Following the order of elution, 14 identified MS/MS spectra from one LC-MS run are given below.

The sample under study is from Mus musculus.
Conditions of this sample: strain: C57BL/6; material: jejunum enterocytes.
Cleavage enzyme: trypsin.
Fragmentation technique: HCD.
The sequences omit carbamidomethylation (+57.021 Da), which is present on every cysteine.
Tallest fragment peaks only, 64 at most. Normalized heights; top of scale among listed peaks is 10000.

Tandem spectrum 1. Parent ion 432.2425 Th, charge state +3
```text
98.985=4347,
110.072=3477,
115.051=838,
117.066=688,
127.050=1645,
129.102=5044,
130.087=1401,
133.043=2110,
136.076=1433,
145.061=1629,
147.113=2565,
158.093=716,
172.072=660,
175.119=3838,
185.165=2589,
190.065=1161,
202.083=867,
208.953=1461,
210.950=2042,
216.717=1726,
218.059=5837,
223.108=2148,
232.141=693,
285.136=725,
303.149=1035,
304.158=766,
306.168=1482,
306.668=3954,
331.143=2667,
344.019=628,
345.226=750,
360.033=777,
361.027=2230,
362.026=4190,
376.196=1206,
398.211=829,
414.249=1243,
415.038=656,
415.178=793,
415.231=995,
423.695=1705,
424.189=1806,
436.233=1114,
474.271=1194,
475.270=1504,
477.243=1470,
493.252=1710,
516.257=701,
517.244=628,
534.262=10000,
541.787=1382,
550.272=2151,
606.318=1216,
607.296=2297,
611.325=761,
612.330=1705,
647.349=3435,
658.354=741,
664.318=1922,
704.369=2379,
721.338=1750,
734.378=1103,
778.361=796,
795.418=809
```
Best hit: VLSTVHTHSSVK (prob. 0.90)
Mods: none
Precursor error: +1.2 ppm
Taxon: Mus musculus
Observed mass: 1293.706 Da
Matched peaks:
147.113,y(1)+
658.354,y(6)+
795.418,y(7)+
398.211,y(7)++
541.787,y(10)++
129.102,y(1)-H2O+
130.087,y(1)-NH3+
185.165,a(2)+
110.072,Imm-H
Looks chimeric with: CGLGTSNR/2 at m/z 432.70, with y(1)+ 175.119, b(2)+ 218.059, b(3)+ 331.143, y(3)+ 376.196, y(4)+ 477.243, y(5)+ 534.262, y(6)+ 647.349, y(7)+ 704.369

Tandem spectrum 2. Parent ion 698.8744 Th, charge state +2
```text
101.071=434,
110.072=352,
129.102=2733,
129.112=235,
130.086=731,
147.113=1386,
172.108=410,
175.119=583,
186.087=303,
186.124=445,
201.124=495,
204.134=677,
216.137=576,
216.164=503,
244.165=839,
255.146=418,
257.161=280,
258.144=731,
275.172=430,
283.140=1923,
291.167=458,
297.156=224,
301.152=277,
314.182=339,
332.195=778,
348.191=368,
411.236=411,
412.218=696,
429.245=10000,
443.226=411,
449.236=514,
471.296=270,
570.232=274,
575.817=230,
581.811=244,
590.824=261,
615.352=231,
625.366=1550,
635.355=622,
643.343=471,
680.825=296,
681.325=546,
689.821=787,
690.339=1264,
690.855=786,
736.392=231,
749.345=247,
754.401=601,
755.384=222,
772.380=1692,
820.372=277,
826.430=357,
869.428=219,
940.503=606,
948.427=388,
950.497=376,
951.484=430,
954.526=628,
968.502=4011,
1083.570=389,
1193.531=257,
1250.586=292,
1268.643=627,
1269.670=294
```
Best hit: KGQESIEPVPGQK (prob. 0.99)
Mods: none
Precursor error: -1.1 ppm
Taxon: Mus musculus
Observed mass: 1395.734 Da
Matched peaks:
147.113,y(1)+
275.172,y(2)+
332.195,y(3)+
429.245,y(4)+
625.366,y(6)+
754.401,y(7)+
954.526,y(9)+
1083.570,y(10)+
1268.643,y(12)+
186.124,b(2)+
314.182,b(3)+
443.226,b(4)+
643.343,b(6)+
772.380,b(7)+
869.428,b(8)+
968.502,b(9)+
129.102,y(1)-H2O+
130.086,y(1)-NH3+
257.161,y(2)-H2O+
258.144,y(2)-NH3+
411.236,y(4)-H2O+
412.218,y(4)-NH3+
736.392,y(7)-H2O+
297.156,b(3)-NH3+
950.497,b(9)-H2O+
951.484,b(9)-NH3+
940.503,a(9)+
186.087,int GQ
201.124,int SI
283.140,int PGQ
101.071,Imm-Q

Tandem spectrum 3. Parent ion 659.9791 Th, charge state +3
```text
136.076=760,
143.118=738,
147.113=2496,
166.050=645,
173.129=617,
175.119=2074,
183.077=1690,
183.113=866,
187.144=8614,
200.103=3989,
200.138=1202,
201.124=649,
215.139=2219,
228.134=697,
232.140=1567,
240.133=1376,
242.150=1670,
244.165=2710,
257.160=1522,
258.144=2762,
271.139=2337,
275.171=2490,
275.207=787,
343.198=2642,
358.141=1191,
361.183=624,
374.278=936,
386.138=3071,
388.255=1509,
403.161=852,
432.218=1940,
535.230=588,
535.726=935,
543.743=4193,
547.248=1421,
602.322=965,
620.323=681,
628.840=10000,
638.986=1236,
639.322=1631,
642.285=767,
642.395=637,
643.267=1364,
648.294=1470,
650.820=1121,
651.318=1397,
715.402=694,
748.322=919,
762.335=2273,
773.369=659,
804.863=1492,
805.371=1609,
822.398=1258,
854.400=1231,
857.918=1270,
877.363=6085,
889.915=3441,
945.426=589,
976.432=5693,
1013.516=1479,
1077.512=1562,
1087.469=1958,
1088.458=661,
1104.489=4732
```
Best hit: AQAVLEEDHYGM[Oxidation]EDVKK (prob. 0.99)
Mods: oxidation on M12
Precursor error: +0.3 ppm
Taxon: Mus musculus
Observed mass: 1976.915 Da
Matched peaks:
147.113,y(1)+
275.207,y(2)+
374.278,y(3)+
822.398,y(7)+
748.322,y(12)++
804.863,y(13)++
854.400,y(14)++
889.915,y(15)++
200.103,b(2)+
271.139,b(3)+
805.371,y(7)-NH3+
857.918,y(15)-CH4SO++
945.426,y(16)-NH3++
183.077,b(2)-NH3+
976.432,b(9)-NH3+
136.076,Imm-Y
Looks chimeric with: TIQVDNTDAEGR/2 at m/z 659.82, with y(1)+ 175.119, b(2)+ 215.139, y(2)+ 232.140, b(3)+ 343.198, y(3)+ 361.183, y(4)+ 432.218, y(5)+ 547.248, y(6)+ 648.294, y(7)+ 762.335, y(8)+ 877.363, y(10)+ 1104.489

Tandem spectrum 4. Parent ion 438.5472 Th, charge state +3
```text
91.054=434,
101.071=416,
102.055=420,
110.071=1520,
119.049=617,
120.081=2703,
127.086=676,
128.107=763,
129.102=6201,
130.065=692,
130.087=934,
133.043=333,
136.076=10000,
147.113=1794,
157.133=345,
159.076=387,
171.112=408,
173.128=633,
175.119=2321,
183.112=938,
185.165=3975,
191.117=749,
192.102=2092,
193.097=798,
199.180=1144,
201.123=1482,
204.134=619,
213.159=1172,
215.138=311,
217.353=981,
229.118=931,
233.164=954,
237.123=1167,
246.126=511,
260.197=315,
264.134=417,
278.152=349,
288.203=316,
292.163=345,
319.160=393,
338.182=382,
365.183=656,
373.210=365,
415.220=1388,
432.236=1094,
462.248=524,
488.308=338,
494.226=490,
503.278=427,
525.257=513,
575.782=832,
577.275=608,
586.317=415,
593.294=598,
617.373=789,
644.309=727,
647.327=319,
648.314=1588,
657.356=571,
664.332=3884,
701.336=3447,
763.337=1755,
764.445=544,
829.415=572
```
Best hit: YTGYKGPDAWR (prob. 0.99)
Mods: none
Precursor error: -0.2 ppm
Taxon: Mus musculus
Observed mass: 1312.620 Da
Matched peaks:
175.119,y(1)+
432.236,y(3)+
644.309,y(5)+
701.336,y(6)+
829.415,y(7)+
415.220,y(7)++
525.257,y(9)++
575.782,y(10)++
237.123,a(2)+
136.076,Imm-Y

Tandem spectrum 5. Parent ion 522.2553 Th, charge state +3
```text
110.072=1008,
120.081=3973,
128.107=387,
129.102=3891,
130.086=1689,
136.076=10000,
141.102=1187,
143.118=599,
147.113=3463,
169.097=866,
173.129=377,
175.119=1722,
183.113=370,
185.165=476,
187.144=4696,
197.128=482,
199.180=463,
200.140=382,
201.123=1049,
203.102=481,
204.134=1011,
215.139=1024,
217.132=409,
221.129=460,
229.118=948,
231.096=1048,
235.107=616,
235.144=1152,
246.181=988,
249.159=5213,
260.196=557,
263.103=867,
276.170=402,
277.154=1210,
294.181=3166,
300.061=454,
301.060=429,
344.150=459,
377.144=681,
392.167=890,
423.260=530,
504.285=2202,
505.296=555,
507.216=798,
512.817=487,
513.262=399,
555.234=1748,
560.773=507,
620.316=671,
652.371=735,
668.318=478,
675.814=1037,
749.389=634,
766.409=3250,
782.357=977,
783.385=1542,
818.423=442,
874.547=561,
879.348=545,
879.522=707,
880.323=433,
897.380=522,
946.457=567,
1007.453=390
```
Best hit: TLTELKDDMNAEGK (prob. 0.90)
Mods: none
Precursor error: -0.6 ppm
Taxon: Mus musculus
Observed mass: 1563.744 Da
Matched peaks:
147.113,y(1)+
204.134,y(2)+
879.348,y(8)+
1007.453,y(9)+
560.773,y(10)++
675.814,y(12)++
215.139,b(2)+
129.102,y(1)-H2O+
130.086,y(1)-NH3+
197.128,b(2)-H2O+
187.144,a(2)+

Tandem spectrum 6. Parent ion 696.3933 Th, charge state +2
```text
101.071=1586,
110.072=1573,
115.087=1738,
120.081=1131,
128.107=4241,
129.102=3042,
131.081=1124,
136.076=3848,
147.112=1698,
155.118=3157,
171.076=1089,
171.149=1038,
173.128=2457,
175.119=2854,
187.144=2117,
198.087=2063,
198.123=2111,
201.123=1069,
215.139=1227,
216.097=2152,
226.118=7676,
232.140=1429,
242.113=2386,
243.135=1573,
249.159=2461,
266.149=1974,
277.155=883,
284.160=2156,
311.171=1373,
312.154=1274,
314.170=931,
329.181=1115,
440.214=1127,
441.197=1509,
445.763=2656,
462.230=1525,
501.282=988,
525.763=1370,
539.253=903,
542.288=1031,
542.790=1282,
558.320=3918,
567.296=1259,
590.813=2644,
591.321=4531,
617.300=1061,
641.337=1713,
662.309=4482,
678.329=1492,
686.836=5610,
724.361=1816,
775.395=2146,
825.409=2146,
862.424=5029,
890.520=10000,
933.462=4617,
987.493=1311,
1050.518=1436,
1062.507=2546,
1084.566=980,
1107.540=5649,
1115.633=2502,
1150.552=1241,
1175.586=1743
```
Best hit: YLPQPLLSHAPR (prob. 0.90)
Mods: none
Precursor error: -0.1 ppm
Taxon: Mus musculus
Observed mass: 1390.772 Da
Matched peaks:
175.119,y(1)+
567.296,y(5)+
890.520,y(8)+
445.763,y(8)++
1115.633,y(10)+
558.320,y(10)++
277.155,b(2)+
501.282,y(9)-NH3++
249.159,a(2)+
101.071,Imm-Q
110.072,Imm-H
136.076,Imm-Y
Looks chimeric with: QSLEASLAETEGR/2 at m/z 695.84, with b(2)+ 216.097, y(2)+ 232.140, b(3)+ 329.181, y(4)+ 462.230, y(6)+ 662.309, y(7)+ 775.395, y(8)+ 862.424, y(9)+ 933.462, y(10)+ 1062.507, y(11)+ 1175.586

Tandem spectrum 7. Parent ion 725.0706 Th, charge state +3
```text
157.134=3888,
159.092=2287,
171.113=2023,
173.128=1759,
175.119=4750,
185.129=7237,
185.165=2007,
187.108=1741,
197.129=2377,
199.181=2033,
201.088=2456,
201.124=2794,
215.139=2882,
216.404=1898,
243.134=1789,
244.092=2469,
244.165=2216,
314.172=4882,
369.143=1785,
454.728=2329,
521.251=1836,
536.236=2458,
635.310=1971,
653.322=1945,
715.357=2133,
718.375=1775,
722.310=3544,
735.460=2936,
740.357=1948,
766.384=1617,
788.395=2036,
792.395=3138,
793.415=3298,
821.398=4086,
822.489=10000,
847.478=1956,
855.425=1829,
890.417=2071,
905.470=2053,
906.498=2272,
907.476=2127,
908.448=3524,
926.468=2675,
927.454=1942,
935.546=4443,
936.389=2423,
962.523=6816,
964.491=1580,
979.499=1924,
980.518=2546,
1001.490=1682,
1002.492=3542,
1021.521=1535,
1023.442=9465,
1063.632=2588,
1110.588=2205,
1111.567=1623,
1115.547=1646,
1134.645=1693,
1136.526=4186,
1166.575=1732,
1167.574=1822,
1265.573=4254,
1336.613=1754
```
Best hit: ETVHSVSVSLAQLSATIFRK (prob. 0.90)
Mods: none
Precursor error: -0.1 ppm
Taxon: Mus musculus
Observed mass: 2172.190 Da
Matched peaks:
735.460,y(6)+
822.489,y(7)+
1063.632,y(9)+
1134.645,y(10)+
653.322,b(6)+
740.357,b(7)+
926.468,b(9)+
1110.588,b(11)+
536.236,b(5)-H2O+
635.310,b(6)-H2O+
908.448,b(9)-H2O+
454.728,b(9)-H2O++
1021.521,b(10)-H2O+

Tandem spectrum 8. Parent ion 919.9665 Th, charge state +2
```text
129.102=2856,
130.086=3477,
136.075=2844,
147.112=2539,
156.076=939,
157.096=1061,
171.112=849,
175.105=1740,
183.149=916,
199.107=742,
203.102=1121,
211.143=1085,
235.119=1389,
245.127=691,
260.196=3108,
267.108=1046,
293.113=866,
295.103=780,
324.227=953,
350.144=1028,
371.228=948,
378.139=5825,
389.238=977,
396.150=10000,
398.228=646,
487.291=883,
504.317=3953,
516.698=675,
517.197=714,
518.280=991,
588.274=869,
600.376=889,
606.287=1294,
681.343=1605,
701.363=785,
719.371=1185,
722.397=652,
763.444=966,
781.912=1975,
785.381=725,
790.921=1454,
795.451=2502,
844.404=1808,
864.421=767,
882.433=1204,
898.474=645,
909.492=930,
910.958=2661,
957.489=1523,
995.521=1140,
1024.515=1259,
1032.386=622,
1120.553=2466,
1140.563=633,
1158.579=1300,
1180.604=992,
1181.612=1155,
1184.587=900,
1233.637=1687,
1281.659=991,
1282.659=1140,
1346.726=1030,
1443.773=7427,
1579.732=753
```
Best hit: EEHPLLYLYYEELK (prob. 0.99)
Mods: none
Precursor error: +2.5 ppm
Taxon: Mus musculus
Observed mass: 1837.918 Da
Matched peaks:
147.112,y(1)+
260.196,y(2)+
389.238,y(3)+
518.280,y(4)+
681.343,y(5)+
844.404,y(6)+
957.489,y(7)+
1120.553,y(8)+
1233.637,y(9)+
1346.726,y(10)+
1443.773,y(11)+
722.397,y(11)++
790.921,y(12)++
396.150,b(3)+
606.287,b(5)+
719.371,b(6)+
882.433,b(7)+
995.521,b(8)+
1158.579,b(9)+
1579.732,b(12)+
129.102,y(1)-H2O+
130.086,y(1)-NH3+
371.228,y(3)-H2O+
781.912,y(12)-H2O++
378.139,b(3)-H2O+
588.274,b(5)-H2O+
701.363,b(6)-H2O+
864.421,b(7)-H2O+
1140.563,b(9)-H2O+
910.958,prec-H2O++
183.149,int PL-CO
211.143,int PL
235.119,int HP
267.108,int EH
293.113,int YE
324.227,int PLL
487.291,int PLLY
600.376,int PLLYL
136.075,Imm-Y

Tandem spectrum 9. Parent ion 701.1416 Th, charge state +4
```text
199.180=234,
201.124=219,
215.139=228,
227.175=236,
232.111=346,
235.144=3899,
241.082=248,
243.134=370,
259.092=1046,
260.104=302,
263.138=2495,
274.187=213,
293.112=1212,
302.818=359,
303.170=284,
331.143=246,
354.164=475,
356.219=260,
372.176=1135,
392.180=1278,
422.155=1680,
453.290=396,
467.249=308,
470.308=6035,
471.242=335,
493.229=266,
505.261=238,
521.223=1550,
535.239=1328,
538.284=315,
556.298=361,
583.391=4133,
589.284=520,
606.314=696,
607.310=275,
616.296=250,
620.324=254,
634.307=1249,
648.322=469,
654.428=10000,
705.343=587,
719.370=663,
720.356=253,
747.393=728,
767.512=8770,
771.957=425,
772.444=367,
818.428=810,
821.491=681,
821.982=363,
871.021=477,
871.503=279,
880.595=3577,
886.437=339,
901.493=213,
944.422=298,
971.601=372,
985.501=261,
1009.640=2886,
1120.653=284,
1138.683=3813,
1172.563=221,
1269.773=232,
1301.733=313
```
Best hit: CVAVGPGGYTVVVCIGQIVLLKDQKK (prob. 0.90)
Mods: only the fixed ones
Precursor error: +1.1 ppm
Taxon: Mus musculus
Observed mass: 2800.537 Da
Matched peaks:
1269.773,y(11)+
771.957,y(13)++
821.491,y(14)++
871.021,y(15)++
772.444,y(21)+++
260.104,b(2)+
331.143,b(3)+
944.422,b(10)-H2O+
232.111,a(2)+
Looks chimeric with: VYEELLAIPVVR/2 at m/z 700.91, with b(2)+ 263.138, y(2)+ 274.187, b(3)+ 392.180, y(4)+ 470.308, b(4)+ 521.223, y(5)+ 583.391, b(5)+ 634.307, y(6)+ 654.428, b(6)+ 747.393, y(7)+ 767.512, b(7)+ 818.428, y(8)+ 880.595, y(9)+ 1009.640, y(10)+ 1138.683

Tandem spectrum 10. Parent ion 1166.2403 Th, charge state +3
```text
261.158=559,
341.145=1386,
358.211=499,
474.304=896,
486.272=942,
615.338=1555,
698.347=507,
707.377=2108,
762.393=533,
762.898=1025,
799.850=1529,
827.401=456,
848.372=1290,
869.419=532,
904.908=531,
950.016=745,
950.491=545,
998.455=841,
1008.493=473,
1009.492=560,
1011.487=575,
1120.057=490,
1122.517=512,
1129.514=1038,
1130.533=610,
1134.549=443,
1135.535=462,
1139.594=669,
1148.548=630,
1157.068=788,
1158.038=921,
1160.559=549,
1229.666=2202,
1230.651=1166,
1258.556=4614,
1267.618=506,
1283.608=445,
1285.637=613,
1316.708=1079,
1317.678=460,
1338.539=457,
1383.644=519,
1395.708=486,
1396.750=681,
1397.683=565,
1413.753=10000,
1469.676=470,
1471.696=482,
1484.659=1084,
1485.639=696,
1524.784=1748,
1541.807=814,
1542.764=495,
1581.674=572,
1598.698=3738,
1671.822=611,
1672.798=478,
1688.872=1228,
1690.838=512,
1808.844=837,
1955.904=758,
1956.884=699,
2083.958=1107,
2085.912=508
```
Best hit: FILDGWHEMEPENPLFQPSPSMNNLVAQKK (prob. 0.90)
Mods: none
Precursor error: +1.0 ppm
Taxon: Mus musculus
Observed mass: 3495.699 Da
Matched peaks:
474.304,y(4)+
1229.666,y(11)+
615.338,y(11)++
1316.708,y(12)+
1413.753,y(13)+
707.377,y(13)++
1541.807,y(14)+
1688.872,y(15)+
950.016,y(17)++
261.158,b(2)+
869.419,b(7)+
1129.514,b(9)+
1258.556,b(10)+
1484.659,b(12)+
1598.698,b(13)+
799.850,b(13)++
848.372,b(14)++
1808.844,b(15)+
904.908,b(15)++
1955.904,b(16)+
2083.958,b(17)+
1524.784,y(14)-NH3+
762.393,y(14)-H2O++
762.898,y(14)-NH3++
1581.674,b(13)-NH3+
1160.559,prec-NH3+++
341.145,int PEN
358.211,int PLF
486.272,int PLFQ
698.347,int PENPLF

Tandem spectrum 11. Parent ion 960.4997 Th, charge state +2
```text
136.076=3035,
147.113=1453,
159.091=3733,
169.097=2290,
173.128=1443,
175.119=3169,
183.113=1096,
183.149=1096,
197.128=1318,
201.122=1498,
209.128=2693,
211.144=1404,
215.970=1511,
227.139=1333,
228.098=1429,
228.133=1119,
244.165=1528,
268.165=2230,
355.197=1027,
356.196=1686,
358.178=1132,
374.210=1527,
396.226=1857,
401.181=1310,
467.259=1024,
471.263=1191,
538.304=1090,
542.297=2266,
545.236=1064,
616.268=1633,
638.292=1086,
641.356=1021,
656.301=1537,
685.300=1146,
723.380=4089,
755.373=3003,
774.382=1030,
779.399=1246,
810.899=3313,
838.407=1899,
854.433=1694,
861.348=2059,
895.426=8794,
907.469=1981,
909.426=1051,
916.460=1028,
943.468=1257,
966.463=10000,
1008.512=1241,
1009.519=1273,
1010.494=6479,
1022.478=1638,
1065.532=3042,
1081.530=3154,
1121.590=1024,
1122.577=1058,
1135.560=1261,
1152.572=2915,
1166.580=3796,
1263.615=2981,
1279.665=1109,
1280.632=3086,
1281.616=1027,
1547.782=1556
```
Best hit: VTVPLM[Oxidation]GAISDLCEALSK (prob. 0.90)
Mods: oxidation on M6
Precursor error: +5.4 ppm
Taxon: Mus musculus
Observed mass: 1918.985 Da
Matched peaks:
147.113,y(1)+
1022.478,y(9)+
1135.560,y(10)+
1263.615,y(12)+
810.899,y(15)++
201.122,b(2)+
183.113,b(2)-H2O+
173.128,a(2)+

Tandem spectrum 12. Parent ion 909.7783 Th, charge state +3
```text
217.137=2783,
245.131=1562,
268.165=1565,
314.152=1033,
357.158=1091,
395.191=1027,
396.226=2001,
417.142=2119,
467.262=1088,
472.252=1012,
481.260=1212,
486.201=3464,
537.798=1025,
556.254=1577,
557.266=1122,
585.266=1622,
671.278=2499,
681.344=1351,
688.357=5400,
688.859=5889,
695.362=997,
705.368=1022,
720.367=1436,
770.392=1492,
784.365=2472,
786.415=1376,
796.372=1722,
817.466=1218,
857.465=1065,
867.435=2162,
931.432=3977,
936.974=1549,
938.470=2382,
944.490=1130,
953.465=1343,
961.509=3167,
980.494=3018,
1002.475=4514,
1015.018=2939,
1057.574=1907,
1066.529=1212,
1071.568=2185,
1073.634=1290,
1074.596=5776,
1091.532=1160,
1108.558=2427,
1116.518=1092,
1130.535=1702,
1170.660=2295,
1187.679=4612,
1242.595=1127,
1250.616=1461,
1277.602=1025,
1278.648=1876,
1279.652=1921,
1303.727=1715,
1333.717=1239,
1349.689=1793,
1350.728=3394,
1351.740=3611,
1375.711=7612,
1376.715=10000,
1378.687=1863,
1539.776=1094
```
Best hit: IMSVVDPNHSGLVTFQAFIDFM[Oxidation]SR (prob. 0.90)
Mods: oxidation on M22
Precursor error: -2.4 ppm
Taxon: Mus musculus
Observed mass: 2726.313 Da
Matched peaks:
556.254,y(4)+
671.278,y(5)+
784.365,y(6)+
931.432,y(7)+
1002.475,y(8)+
1130.535,y(9)+
1277.602,y(10)+
245.131,b(2)+
1250.616,b(12)+
1349.689,b(13)+
720.367,y(6)-CH4SO+
867.435,y(7)-CH4SO+
938.470,y(8)-CH4SO+
1066.529,y(9)-CH4SO+
314.152,b(3)-H2O+
217.137,a(2)+
Looks chimeric with: QVEHPLLSGLLYPGLQALDEEYLK/3 at m/z 909.15, with y(5)+ 681.344, y(6)+ 796.372, b(9)+ 961.509, y(8)+ 980.494, b(10)+ 1074.596, y(9)+ 1108.558, b(11)+ 1187.679, y(11)+ 1278.648, y(12)+ 1375.711

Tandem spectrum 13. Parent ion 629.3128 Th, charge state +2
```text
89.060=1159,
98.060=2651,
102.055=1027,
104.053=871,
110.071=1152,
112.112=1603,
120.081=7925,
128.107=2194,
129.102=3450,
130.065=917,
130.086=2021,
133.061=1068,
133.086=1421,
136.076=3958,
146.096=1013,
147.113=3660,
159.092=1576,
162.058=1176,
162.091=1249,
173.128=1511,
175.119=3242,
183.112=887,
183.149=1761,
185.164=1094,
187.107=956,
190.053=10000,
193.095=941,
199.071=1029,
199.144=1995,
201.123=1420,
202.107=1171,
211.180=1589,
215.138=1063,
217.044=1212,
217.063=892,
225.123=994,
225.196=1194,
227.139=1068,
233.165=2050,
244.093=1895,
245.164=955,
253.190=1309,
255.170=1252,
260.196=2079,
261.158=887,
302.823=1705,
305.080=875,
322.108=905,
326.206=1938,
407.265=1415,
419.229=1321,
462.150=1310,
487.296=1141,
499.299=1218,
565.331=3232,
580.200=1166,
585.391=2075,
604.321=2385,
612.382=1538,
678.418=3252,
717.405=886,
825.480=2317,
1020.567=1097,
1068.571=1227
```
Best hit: [Acetyl]-M[Oxidation]DQFISAFLK (prob. 0.99)
Mods: acetylation on the N-terminus and oxidation on M1
Precursor error: -0.1 ppm
Taxon: Mus musculus
Observed mass: 1256.611 Da
Matched peaks:
147.113,y(1)+
260.196,y(2)+
407.265,y(3)+
565.331,y(5)+
678.418,y(6)+
825.480,y(7)+
1068.571,y(9)+
190.053,b(1)+
305.080,b(2)+
129.102,y(1)-H2O+
130.086,y(1)-NH3+
162.058,a(1)+
419.229,int FISA
104.053,Imm-M
120.081,Imm-F

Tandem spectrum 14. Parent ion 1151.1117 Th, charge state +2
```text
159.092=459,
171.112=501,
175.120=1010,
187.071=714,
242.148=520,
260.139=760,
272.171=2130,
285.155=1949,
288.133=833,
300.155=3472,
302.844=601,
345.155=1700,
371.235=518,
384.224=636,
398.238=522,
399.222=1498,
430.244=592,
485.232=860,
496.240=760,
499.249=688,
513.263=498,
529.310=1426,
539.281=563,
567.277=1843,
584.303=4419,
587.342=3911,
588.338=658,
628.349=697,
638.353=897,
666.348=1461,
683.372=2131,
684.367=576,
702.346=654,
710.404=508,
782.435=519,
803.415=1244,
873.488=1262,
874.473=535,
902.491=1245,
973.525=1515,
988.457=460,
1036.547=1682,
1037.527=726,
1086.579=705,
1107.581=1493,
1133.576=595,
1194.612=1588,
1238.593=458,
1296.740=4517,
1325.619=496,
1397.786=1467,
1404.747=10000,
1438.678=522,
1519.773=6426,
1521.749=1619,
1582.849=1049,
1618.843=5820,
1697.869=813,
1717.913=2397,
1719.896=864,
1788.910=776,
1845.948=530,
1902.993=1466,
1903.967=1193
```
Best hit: DALVNAVVDPLSAYSSAVASVPR (prob. 0.99)
Mods: none
Precursor error: +3.3 ppm
Taxon: Mus musculus
Observed mass: 2300.209 Da
Matched peaks:
175.120,y(1)+
272.171,y(2)+
371.235,y(3)+
529.310,y(5)+
873.488,y(9)+
1036.547,y(10)+
1107.581,y(11)+
1194.612,y(12)+
1404.747,y(14)+
1519.773,y(15)+
1618.843,y(16)+
1717.913,y(17)+
1902.993,y(19)+
187.071,b(2)+
300.155,b(3)+
399.222,b(4)+
513.263,b(5)+
584.303,b(6)+
683.372,b(7)+
782.435,b(8)+
496.240,b(5)-NH3+
567.277,b(6)-NH3+
666.348,b(7)-NH3+
171.112,int AV
242.148,int AVA
285.155,int VNA
384.224,int VNAV
398.238,int ALVN